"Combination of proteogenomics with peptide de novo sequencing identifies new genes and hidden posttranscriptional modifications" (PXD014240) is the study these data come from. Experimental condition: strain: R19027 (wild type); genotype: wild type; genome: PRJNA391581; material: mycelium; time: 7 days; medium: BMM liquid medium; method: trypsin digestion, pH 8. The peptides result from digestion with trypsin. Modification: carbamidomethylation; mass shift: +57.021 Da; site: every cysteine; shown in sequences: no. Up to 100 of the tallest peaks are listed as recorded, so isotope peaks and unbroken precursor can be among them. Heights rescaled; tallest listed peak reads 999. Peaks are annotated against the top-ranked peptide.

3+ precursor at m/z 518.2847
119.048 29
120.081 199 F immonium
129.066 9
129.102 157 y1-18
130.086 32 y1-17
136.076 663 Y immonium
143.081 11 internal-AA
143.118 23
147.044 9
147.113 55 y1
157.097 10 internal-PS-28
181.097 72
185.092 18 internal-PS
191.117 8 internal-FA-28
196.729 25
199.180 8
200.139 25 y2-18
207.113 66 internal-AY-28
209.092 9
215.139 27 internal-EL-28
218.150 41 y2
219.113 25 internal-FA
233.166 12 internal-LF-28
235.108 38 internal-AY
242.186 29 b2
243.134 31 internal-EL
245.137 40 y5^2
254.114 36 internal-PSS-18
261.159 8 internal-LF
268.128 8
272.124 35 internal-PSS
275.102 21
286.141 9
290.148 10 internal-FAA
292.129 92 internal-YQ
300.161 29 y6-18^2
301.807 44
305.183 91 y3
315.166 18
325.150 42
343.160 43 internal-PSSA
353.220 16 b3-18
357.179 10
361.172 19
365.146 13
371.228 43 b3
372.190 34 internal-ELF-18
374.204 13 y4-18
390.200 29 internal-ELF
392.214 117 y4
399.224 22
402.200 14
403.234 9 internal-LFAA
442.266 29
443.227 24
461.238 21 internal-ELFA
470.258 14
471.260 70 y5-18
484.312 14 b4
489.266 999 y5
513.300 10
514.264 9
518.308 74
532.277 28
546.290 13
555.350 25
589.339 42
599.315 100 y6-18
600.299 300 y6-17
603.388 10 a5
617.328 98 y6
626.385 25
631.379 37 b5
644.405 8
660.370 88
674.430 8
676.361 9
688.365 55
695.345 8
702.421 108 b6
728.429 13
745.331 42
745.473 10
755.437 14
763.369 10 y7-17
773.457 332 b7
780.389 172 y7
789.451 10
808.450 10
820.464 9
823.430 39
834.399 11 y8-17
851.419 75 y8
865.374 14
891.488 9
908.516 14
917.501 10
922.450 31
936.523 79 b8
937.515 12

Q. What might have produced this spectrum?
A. LKELFAAYQPSSAK
P(correct): 99%

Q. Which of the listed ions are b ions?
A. b2, b3, b4, b5, b6, b7 and b8.